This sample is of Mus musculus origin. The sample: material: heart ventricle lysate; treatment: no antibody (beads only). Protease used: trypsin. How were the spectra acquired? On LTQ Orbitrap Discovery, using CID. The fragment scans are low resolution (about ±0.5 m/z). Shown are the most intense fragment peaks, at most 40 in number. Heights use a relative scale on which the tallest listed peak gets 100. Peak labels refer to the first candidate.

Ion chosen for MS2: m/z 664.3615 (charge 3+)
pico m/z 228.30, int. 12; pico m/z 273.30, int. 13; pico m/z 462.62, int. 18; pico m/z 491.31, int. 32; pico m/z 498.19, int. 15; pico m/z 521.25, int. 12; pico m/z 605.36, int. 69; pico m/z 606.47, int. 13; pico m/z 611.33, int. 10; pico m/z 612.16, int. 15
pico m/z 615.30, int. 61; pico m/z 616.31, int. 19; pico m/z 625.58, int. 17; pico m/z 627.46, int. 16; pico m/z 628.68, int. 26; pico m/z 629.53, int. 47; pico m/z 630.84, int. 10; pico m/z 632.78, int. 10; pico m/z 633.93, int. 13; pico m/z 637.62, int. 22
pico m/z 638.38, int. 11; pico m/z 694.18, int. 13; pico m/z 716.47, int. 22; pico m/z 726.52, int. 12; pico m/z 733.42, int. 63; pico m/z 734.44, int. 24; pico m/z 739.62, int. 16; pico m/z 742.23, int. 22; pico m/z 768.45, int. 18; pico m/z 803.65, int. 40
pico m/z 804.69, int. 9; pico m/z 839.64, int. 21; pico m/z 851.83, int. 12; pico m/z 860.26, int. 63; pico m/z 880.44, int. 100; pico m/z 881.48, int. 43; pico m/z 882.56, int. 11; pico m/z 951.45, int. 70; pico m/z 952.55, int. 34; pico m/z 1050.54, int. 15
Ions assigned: b2+ 273.30 | y4+ 491.31 | b9++ 521.25 | y5+ 605.36 | y5+ 13C 606.47 | y11++ 625.58 | b5+ 627.46 | b12++ 694.18 | y6+ 733.42 | y6+ 13C 734.44 | y13++ 739.62 | y14++ 803.65 | y15++ 860.26 | y7+ 880.44 | y7+ 13C 881.48 | y8+ 951.45 | y8+ 13C 952.55 | y9+ 1050.54
Potential peptides:
#1 (+57.02)-SQLKIDKAVAFQNSQTR, probability 0.55
Observed mass: 1990.063 Da